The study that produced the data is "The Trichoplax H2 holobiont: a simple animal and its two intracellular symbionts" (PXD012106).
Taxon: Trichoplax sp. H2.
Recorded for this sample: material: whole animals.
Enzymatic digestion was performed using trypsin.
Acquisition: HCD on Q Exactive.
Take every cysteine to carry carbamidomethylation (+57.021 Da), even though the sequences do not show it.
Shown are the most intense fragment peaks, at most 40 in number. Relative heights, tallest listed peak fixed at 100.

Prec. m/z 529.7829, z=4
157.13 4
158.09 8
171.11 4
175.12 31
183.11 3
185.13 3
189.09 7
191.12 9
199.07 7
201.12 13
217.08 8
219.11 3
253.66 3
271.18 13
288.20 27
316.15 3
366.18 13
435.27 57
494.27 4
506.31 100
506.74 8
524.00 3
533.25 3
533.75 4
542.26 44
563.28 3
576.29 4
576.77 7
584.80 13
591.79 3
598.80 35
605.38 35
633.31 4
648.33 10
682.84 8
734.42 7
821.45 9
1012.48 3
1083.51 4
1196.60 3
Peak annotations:
y1	175.12
y2	288.20
y3	435.27
y4	506.31
y4++	253.66
y5	605.38
y6	734.42
y7	821.45
b3	366.18
b4	494.27
b8	1012.48
b8++	506.74
b9	1083.51
b9++	542.26
b10	1196.60
b10++	598.80
b11++	648.33
y1-NH3	158.09
y2-NH3	271.18
b9-H2O++	533.25
b12-H2O++	682.84
a2	201.12
internal-AL-CO	157.13
internal-VA	171.11
internal-AL	185.13
internal-SE-CO	189.09
internal-AF-CO	191.12
internal-SE-H2O	199.07
internal-SE	217.08
internal-AF	219.11
internal-VSE	316.15
b9-H2O++ M+1	533.75
Peptide: DLHKPYEEALVSEVAFLR
Estimated probability: 99%
Modified residues: none
Elemental formula: C97H150N24O29
Theoretical neutral mass: 2115.1001 Da
Share of listed intensity explained: 92%
Protein match: Aldehyde dehydrogenase (TRIADDRAFT_59449, B3S5R6)
Protein positions: 83-100
Residues the ladder does not order: D1-H3, P5-E8